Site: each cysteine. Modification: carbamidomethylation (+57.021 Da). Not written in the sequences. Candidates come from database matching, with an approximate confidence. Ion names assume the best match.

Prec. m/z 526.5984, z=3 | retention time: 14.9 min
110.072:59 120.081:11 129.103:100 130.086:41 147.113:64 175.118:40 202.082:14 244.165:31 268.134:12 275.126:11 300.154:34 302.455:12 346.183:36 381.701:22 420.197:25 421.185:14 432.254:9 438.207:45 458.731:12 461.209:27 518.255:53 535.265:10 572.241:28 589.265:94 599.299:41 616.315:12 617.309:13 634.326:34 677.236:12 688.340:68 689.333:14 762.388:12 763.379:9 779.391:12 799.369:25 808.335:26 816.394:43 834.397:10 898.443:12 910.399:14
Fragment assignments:
immonium H: 110.072
y1: 175.118
b5 2+: 268.134
y3: 346.183
b7 2+: 381.701
b4-H2O: 420.197
b4-NH3: 421.185
b4: 438.207
y4: 461.209
b5: 535.265
y5-NH3: 572.241
y5: 589.265
b6-H2O: 616.315
b6-NH3: 617.309
b6: 634.326
y6: 688.340
b7: 762.388
y7-NH3: 799.369
y7: 816.394
Best match: QHTAPVQQVQDNGR
Match confidence: high
Chemical formula: C64H104N24O23; Monoisotopic mass: 1576.7706 Da; Mass error: +1.7 ppm; Explained intensity: 53%; Cleavages seen: 9 of 13; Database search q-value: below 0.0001; Precursor neutral mass: 1576.773 Da

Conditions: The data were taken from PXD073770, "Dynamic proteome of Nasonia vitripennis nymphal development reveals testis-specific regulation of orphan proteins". Organism(s): Nasonia vitripennis. Digestion was done with trypsin. Analysis was carried out on Q Exactive HF.